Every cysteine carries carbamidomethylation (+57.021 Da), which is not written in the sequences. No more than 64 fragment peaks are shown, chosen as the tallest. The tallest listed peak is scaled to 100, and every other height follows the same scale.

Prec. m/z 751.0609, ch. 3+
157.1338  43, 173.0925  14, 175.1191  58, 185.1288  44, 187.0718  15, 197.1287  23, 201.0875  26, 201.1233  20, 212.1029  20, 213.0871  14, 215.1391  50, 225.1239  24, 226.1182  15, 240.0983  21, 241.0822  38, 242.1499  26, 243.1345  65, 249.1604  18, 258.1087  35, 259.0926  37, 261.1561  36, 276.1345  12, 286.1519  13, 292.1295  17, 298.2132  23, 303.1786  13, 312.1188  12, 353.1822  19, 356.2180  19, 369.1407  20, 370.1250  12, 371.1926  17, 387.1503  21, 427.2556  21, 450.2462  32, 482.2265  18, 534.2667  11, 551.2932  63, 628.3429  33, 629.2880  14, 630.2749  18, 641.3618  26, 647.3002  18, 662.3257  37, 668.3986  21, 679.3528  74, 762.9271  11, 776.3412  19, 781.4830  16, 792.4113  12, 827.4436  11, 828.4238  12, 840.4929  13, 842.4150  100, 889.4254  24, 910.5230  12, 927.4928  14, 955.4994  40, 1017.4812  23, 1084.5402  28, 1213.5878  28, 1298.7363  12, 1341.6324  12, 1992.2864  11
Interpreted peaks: 175.1191 [y1+ +R], 303.1786 [y2+ +Q], 450.2462 [y3+ +F], 551.2932 [y4+ +T], 679.3528 [y5+ +Q], 842.4150 [y6+ +Y], 955.4994 [y7+ +L], 1084.5402 [y8+ +E], 1213.5878 [y9+ +E], 185.1288 [b2+ +AL], 298.2132 [b3+ +L], 427.2556 [b4+ +E], 668.3986 [b6+ +LQ], 781.4830 [b7+ +L], 910.5230 [b8+ +E], 286.1519 [y2-NH3+], 534.2667 [y4-NH3+], 662.3257 [y5-NH3+], 157.1338 [a2+], 215.1391 [int. LE-CO], 225.1239 [int. LE-H2O], 240.0983 [int. EQ-H2O], 241.0822 [int. EE-H2O], 242.1499 [int. LQ], 243.1345 [int. LE], 258.1087 [int. EQ], 259.0926 [int. EE], 276.1345 [int. FQ], 292.1295 [int. YQ], 353.1822 [int. ELQ-H2O], 356.2180 [int. LLE], 369.1407 [int. EQE-H2O], 371.1926 [int. ELQ], 387.1503 [int. EQE]
Candidates: {"ALLELQLEQEELYQTFQR": "99%"}
Formula: C101H159N25O33
Explained intensity: 68%
Cleavages seen: 15 of 17
Neutral mass: 2250.161 Da

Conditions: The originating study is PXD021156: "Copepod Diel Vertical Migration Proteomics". Sample details: organism: Pleuromamma xiphias; material: whole body (single copepod); setting: open ocean, subtropical Atlantic, plankton tow. The digest was prepared with trypsin. Acquired on Q Exactive with HCD.